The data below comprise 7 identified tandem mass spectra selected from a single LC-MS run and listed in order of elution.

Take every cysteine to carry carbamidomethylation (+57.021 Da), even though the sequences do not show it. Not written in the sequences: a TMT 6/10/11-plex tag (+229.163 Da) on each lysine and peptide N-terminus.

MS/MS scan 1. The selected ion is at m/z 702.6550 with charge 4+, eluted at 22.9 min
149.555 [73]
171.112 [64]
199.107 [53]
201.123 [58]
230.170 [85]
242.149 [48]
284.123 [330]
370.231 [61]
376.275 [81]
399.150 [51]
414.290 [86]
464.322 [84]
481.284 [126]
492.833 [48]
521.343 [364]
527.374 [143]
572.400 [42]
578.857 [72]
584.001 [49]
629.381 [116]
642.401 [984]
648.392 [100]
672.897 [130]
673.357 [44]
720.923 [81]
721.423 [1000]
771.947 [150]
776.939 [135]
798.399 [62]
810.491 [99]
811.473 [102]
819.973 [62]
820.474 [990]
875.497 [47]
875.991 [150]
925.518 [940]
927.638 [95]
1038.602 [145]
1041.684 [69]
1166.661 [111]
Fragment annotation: y_1 = 376.28; y_4 = 927.64; y_4 2+ = 464.32; y_5 2+ = 492.83; y_6 = 1041.68; y_6 2+ = 521.34; y_7 2+ = 578.86; y_8 2+ = 629.38; y_9 2+ = 672.90; y_10 2+ = 721.42; y_10 3+ = 481.28; y_11 2+ = 771.95; y_12 2+ = 820.47; b_2 = 414.29; b_3 = 527.37; b_4 = 642.40; b_6 = 810.49; b_7 = 925.52; b_8 = 1038.60; b_9 = 1166.66; y_12-H2O 2+ = 811.47; y_13-H2O 2+ = 875.50; y_13-NH3 2+ = 875.99; internal PT-CO = 171.11; internal PT = 199.11; internal IQ = 242.15; internal DPA = 284.12; internal DPAD = 399.15; tag ion = 230.17
Top hit: ALLDPADIQPTPSTDGGPPKK picked at isotope +2
Conf.: 99%

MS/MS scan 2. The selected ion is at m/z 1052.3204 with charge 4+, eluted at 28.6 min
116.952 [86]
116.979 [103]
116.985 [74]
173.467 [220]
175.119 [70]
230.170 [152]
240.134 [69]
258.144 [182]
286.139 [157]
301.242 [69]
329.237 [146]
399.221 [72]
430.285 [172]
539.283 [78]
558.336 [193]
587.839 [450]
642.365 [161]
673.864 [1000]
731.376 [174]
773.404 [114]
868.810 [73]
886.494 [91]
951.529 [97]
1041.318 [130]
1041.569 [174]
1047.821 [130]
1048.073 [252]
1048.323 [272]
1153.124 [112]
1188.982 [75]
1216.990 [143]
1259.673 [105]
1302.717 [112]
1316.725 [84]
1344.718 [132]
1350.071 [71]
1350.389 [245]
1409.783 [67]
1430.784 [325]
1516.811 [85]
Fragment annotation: y_1 = 175.12; y_5 = 558.34; y_9 2+ = 587.84; y_11 2+ = 673.86; y_12 2+ = 731.38; y_16 2+ = 951.53; y_20 2+ = 1302.72; y_20 3+ = 868.81; y_22 2+ = 1409.78; y_30 3+ = 1188.98; y_32 3+ = 1259.67; b_1 = 329.24; b_2 = 430.29; b_4 = 642.37; b_5 = 773.40; b_6 = 886.49; b_18 2+ = 1153.12; b_21 2+ = 1316.73; b_23 2+ = 1430.78; b_25 2+ = 1516.81; b_29 3+ = 1216.99; b_33 3+ = 1344.72; a_1 = 301.24; parent-H2O 4+ = 1047.82; parent-NH3 4+ = 1048.07; internal LGS-H2O = 240.13; internal LGS = 258.14; internal LN(deam)G = 286.14; internal ILN(deam)G = 399.22; tag ion = 230.17; parent-NH3 4+ isotope = 1048.32
Top hit: VTPDMLGSTGSITITKEDTIILN(deam)GDGSKDAIAQR
Conf.: 90%

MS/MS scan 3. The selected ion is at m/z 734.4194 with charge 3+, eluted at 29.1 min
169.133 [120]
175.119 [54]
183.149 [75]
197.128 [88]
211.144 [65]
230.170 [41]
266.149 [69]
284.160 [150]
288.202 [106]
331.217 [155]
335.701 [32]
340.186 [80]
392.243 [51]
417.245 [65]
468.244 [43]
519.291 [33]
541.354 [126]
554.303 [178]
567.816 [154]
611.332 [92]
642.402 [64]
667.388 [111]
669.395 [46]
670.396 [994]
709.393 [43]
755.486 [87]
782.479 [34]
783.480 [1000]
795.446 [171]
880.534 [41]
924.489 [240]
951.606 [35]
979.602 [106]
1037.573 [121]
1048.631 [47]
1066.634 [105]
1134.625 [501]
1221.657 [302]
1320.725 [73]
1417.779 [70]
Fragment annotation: y_1 = 175.12; y_2 = 288.20; y_3 = 417.25; y_4 = 554.30; y_5 = 667.39; y_6 = 795.45; y_7 = 924.49; y_8 = 1037.57; y_8 2+ = 519.29; y_9 = 1134.63; y_9 2+ = 567.82; y_10 = 1221.66; y_10 2+ = 611.33; y_11 = 1320.73; y_12 = 1417.78; y_12 2+ = 709.39; b_1 = 331.22; b_3 = 541.35; b_4 = 670.40; b_5 = 783.48; b_6 = 880.53; b_7 = 979.60; b_8 = 1066.63; b_8-H2O = 1048.63; a_4 = 642.40; a_5 = 755.49; a_7 = 951.61; internal PV-CO = 169.13; internal PL-CO = 183.15; internal PV = 197.13; internal PL = 211.14; internal PVS-H2O = 266.15; internal PVS = 284.16; internal PLE = 340.19; internal PLEQ = 468.24; tag ion = 230.17
Top hit: TPLELPVSPLEQIHEIR picked at isotope +1
Conf.: 99%

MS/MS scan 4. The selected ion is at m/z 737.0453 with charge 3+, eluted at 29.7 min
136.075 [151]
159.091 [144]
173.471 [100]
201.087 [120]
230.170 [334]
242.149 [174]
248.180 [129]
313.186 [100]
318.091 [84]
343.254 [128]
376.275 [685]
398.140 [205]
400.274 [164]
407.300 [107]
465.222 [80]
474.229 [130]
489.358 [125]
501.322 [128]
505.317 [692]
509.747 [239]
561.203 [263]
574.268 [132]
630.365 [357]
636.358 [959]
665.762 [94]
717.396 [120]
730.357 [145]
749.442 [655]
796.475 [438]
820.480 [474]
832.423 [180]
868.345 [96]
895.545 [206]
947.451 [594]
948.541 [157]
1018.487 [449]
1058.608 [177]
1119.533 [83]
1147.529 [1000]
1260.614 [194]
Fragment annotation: y_1 = 376.28; y_2 = 505.32; y_3 = 636.36; y_4 = 749.44; y_5 = 820.48; y_6 = 948.54; b_2 = 400.27; b_3 = 501.32; b_4 = 630.37; b_5 = 717.40; b_6 = 832.42; b_7 = 947.45; b_8 = 1018.49; b_9 = 1147.53; b_10 = 1260.61; a_9 = 1119.53; internal AE = 201.09; internal LQ = 242.15; internal LQA = 313.19; internal SDD = 318.09; tag ion = 230.17
Top hit: AVTESDDAELQALMEK picked at isotope +1
Conf.: 85%

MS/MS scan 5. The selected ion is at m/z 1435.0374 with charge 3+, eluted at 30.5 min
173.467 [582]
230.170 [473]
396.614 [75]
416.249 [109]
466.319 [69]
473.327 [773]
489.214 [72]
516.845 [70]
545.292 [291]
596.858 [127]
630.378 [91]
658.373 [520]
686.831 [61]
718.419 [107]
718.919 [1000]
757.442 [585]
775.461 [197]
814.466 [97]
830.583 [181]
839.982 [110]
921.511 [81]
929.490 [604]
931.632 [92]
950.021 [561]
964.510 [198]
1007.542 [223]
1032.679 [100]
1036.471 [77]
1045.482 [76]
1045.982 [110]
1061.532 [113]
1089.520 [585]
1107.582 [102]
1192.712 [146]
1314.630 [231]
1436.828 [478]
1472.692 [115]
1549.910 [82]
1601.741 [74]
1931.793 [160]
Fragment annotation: y_2 = 473.33; y_3 = 830.58; y_4 = 931.63; y_4 2+ = 466.32; y_5 = 1032.68; y_5 2+ = 516.85; y_6 = 1192.71; y_6 2+ = 596.86; y_8 = 1436.83; y_8 2+ = 718.92; y_9 = 1549.91; y_9 2+ = 775.46; y_10 2+ = 839.98; y_11 2+ = 921.51; y_12 2+ = 950.02; y_13 2+ = 1007.54; b_1 = 416.25; b_2 = 545.29; b_3 = 658.37; b_4 = 757.44; b_5 = 814.47; b_6 = 929.49; b_7 = 1089.52; b_9 = 1314.63; b_11 = 1472.69; b_12 = 1601.74; a_3 = 630.38; a_7 = 1061.53; internal CTNL = 489.21; internal PFCTTK = 964.51; tag ion = 230.17
Top hit: WELVGDCPQGTECTNLAQN(deam)GYELPFCTTKPK picked at isotope +1
Conf.: 85%

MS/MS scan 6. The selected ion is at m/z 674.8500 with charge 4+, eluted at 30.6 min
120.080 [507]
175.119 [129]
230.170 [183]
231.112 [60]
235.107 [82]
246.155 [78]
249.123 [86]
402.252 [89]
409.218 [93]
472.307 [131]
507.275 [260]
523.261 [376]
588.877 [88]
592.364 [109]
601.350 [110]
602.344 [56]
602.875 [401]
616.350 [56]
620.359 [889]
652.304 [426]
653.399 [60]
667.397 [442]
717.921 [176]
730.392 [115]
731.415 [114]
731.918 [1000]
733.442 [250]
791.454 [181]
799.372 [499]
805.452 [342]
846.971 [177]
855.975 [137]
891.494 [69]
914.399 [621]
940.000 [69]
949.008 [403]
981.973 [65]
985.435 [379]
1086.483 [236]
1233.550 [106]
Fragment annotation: y_1 = 175.12; y_2 = 246.16; y_3 = 409.22; y_4 = 523.26; y_5 = 652.30; y_6 = 799.37; y_7 = 914.40; y_8 = 985.44; y_9 = 1086.48; y_10 = 1233.55; y_14 2+ = 981.97; b_3 = 507.28; b_4 = 620.36; b_5 = 733.44; b_7 2+ = 602.88; b_8 2+ = 667.40; b_9 2+ = 731.92; b_10 2+ = 805.45; b_11 2+ = 855.98; b_12 2+ = 891.49; b_13 2+ = 949.01; b_4-H2O = 602.34; b_11-H2O 2+ = 846.97; b_13-H2O 2+ = 940.00; a_4 = 592.36; internal FT-H2O = 231.11; internal YA = 235.11; internal FT = 249.12; internal NK = 472.31; internal NKE = 601.35; internal KEE = 616.35; internal NKEE = 730.39; Imm-F = 120.08; tag ion = 230.17
Top hit: YGGLLNKEEFTADFENYAR picked at isotope +1
Conf.: 99%

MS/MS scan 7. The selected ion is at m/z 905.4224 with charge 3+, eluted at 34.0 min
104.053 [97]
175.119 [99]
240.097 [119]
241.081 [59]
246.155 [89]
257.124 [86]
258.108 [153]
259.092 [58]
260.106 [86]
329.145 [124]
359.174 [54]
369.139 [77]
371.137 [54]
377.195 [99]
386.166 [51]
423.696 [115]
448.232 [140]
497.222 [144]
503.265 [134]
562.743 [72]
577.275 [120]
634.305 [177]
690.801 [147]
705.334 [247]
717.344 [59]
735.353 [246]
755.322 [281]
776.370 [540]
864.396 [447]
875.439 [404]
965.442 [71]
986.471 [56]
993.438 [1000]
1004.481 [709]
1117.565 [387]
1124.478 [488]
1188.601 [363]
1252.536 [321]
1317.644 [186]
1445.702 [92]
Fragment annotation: y_1 = 175.12; y_2 = 246.16; y_3 = 377.20; y_4 = 448.23; y_5 = 577.28; y_6 = 705.33; y_7 = 776.37; y_8 = 875.44; y_9 = 1004.48; y_10 = 1117.57; y_11 = 1188.60; y_12 = 1317.64; y_13 = 1445.70; b_3 = 503.27; b_4 = 634.31; b_5 = 735.35; b_6 = 864.40; b_7 = 993.44; y_9-H2O = 986.47; b_5-H2O = 717.34; a_7 = 965.44; internal QE-H2O = 240.10; internal EE-H2O = 241.08; internal QQ = 257.12; internal QE = 258.11; internal EE = 259.09; internal QEA = 329.15; internal QQE = 386.17; Imm-M = 104.05
Top hit: SADMTEEM(ox)QQEAIEVAQEAMAR picked at isotope +1
Conf.: 90%

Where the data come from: Derived from Thermochaetoides thermophila. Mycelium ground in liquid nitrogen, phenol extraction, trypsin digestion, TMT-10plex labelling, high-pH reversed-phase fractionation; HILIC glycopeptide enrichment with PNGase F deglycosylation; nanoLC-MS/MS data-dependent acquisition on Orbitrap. Sample details: strain: CGMCC 3.17990; material: mycelium; medium: CCM medium; time: 3 days growth; temperature: 30, 50 and 55 °C mixed in one TMT set; fraction: 3. The peptides come from proteins digested with trypsin. Fragment spectra were generated by HCD and measured on Q Exactive Plus.